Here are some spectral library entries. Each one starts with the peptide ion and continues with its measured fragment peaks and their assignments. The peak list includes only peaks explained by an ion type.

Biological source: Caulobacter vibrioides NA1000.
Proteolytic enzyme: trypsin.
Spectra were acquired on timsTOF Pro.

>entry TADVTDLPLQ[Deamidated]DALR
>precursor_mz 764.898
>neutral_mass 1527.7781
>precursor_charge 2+
x:288.117 | y:35 | id:b3
x:316.148 | y:3 | id:int DVT
x:359.190 | y:8 | id:a4
x:359.241 | y:9 | id:y3
x:369.175 | y:4 | id:b4-H2O
x:387.194 | y:5 | id:b4
x:431.175 | y:7 | id:int DVTD
x:455.245 | y:5 | id:y8-NH3 2+
x:474.264 | y:7 | id:y4
x:488.233 | y:15 | id:b5
x:585.245 | y:4 | id:b6-H2O
x:603.254 | y:8 | id:b6
x:603.306 | y:6 | id:y5
x:688.348 | y:8 | id:a7
x:698.320 | y:8 | id:b7-H2O
x:714.366 | y:4 | id:y13 2+
x:716.344 | y:30 | id:b7
x:813.449 | y:100 | id:y7
x:926.523 | y:10 | id:y8
x:1041.547 | y:43 | id:y9
x:1142.601 | y:35 | id:y10
Confidence in the match: 99%

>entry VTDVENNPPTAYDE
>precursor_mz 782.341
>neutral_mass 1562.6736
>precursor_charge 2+
x:263.084 | y:14 | id:y2
x:408.135 | y:3 | id:y3-H2O
x:426.155 | y:6 | id:y3
x:497.184 | y:4 | id:y4
x:544.260 | y:5 | id:b5
x:598.229 | y:3 | id:y5
x:645.288 | y:28 | id:int PPTAYD
x:658.303 | y:9 | id:b6
x:744.354 | y:4 | id:a7
x:754.334 | y:3 | id:b7-H2O
x:755.320 | y:32 | id:b7-NH3
x:772.344 | y:34 | id:b7
x:792.341 | y:100 | id:y7
x:948.444 | y:4 | id:b9-H2O
x:1002.416 | y:4 | id:y9-H2O
x:1050.481 | y:4 | id:b10-NH3
x:1120.526 | y:5 | id:b11-H2O
x:1149.476 | y:4 | id:y10
Confidence in the match: 99%